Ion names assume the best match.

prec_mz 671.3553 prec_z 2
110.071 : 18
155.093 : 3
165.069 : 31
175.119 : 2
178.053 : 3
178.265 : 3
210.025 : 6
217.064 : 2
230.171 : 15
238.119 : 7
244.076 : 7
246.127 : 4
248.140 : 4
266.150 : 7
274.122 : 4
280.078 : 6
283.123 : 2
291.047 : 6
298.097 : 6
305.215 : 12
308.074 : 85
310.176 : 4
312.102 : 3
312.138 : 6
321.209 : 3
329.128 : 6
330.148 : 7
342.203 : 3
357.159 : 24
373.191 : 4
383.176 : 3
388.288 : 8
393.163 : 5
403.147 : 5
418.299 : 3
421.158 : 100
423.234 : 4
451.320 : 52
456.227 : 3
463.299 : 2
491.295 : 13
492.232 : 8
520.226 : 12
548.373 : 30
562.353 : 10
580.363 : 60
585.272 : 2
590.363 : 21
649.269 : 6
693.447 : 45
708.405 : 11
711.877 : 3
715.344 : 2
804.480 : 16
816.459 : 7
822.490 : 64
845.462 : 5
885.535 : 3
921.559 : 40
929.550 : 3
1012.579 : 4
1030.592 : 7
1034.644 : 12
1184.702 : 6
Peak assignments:
421.158: b3
308.074: b2
822.490: y4
580.363: y2
451.320: y1
693.447: y3
921.559: y5
357.159: b3-CH4SO
804.480: y4-H2O
520.226: b4
305.215: intact tag
1034.644: y6
562.353: y2-H2O
492.232: a4
244.076: b2-CH4SO
280.078: a2
649.269: b5
393.163: a3
403.147: b3-H2O
274.122: int C(cam)L
373.191: int C(cam)LV
246.127: int C(cam)L-CO
342.203: int LVE
456.227: b4-CH4SO
585.272: b5-CH4SO
Plausible peptides:
1) M(ox)C(cam)LVEIEK(tmtpro) - 99%
PTMs: oxidation on M1, carbamidomethylation on C2 and a TMTpro tag on K8
Theoretical neutral mass: 1340.7005 Da
Error: -3.3 ppm
Backbone bonds with an ion: 6 of 7
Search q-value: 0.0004
Protein match: NADH-ubiquinone oxidoreductase 75 kDa subunit, mitochondrial (Ndufs1, Q91VD9)
Organism: Mus musculus
Precursor neutral mass: 1340.696 Da

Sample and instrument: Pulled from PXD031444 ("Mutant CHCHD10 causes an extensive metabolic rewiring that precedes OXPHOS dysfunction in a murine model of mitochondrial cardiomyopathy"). Species sampled: Mus musculus. Digestion protease: trypsin. Acquired on Orbitrap Fusion Lumos with HCD.